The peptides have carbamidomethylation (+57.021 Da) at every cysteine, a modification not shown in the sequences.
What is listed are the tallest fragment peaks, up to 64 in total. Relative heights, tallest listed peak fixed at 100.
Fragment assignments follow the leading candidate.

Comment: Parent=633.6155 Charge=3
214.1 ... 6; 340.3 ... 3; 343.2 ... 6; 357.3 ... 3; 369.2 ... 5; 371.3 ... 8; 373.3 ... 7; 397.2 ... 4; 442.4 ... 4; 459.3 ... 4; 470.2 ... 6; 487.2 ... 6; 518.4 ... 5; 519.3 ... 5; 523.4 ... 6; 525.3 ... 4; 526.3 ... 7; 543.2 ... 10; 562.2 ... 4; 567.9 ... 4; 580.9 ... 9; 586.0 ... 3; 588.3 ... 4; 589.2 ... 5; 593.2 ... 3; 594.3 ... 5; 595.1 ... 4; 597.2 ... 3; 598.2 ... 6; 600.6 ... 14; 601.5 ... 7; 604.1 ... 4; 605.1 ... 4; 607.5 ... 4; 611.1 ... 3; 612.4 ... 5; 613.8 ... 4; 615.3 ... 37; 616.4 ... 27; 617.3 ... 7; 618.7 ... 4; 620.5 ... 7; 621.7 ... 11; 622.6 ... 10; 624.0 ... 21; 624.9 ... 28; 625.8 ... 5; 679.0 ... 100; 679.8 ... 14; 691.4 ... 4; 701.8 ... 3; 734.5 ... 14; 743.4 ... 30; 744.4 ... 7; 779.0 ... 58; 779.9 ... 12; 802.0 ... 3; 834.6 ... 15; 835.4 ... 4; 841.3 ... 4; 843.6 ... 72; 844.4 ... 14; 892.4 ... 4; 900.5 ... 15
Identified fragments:
459.3,y9^2
523.4,y10^2
580.9,y11^2
679.0,y13^2
743.4,y14^2
779.0,y15^2
843.6,y16^2
900.5,y17^2
600.6,y17^3
214.1,b2
343.2,b3
543.2,b5
734.5,y14-18^2
834.6,y16-18^2
525.3,b5-18
Potential peptides:
* VNEAEPVDQGSDHSSEAK: 99%
Theoretical neutral mass: 1897.8290 Da
Explained intensity: 50%
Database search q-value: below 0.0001

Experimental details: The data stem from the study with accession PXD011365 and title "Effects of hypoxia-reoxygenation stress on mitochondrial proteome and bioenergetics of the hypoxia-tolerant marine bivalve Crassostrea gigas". Species sampled: Magallana gigas. Experimental condition: material: gill mitochondria; extract: phosphoprotein-enriched mitochondrial proteins. enzyme=trypsin. Fragments were measured at unit resolution, so match them within 0.5 m/z.